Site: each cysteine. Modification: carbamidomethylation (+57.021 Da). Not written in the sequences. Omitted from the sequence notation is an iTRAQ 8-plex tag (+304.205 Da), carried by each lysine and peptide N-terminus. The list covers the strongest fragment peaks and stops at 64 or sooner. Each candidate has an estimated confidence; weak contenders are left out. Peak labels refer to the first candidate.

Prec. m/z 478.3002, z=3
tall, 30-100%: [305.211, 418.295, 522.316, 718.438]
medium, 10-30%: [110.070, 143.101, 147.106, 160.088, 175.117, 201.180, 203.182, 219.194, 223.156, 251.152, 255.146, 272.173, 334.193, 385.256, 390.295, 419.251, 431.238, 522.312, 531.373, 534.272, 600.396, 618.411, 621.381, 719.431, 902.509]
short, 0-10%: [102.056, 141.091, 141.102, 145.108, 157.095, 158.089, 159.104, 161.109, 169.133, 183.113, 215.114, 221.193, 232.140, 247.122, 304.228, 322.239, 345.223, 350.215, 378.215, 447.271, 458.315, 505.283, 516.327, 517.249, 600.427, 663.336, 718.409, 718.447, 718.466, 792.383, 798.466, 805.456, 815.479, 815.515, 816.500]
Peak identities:
175.117: y1 +R
272.173: y2 +P
385.256: y3 +L
522.316: y4 +H
621.381: y5 +V
718.438: y6 +P
815.479: y7 +P
902.509: y8 +S
418.295: b1 +L
531.373: b2 +I
618.411: b3 +S
255.146: y2-NH3
505.283: y4-NH3
798.466: y7-NH3
600.396: b3-H2O
390.295: a1
223.156: int. HL-CO
251.152: int. HL
350.215: int. VHL
431.238: int. PPVH
447.271: int. PVHL
110.070: imm. H
305.211: cleaved tag
Putative peptide: LISPPVHLPR (confident)
Calculated monoisotopic mass: 1431.8869 Da; Intensity explained: 60%; Bonds covered: 9 of 9; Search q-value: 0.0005; Species: Mus musculus; Precursor neutral mass: 1431.879 Da; Residues whose order the peaks leave open: none

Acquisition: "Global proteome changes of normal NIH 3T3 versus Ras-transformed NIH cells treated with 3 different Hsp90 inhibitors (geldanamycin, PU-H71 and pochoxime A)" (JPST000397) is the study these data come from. The sample comes from Mus musculus. The sample: material: cultured fibroblast cells; time: 24 h treatment; medium: DMEM with 10% fetal bovine serum; mixed in run: normal NIH-3T3 and Ras-transformed NIH-3T3 cells treated with vehicle (DMSO), geldanamycin, PU-H71 or pochoxime A. The protease here was trypsin. The peptides were measured on TripleTOF 5600.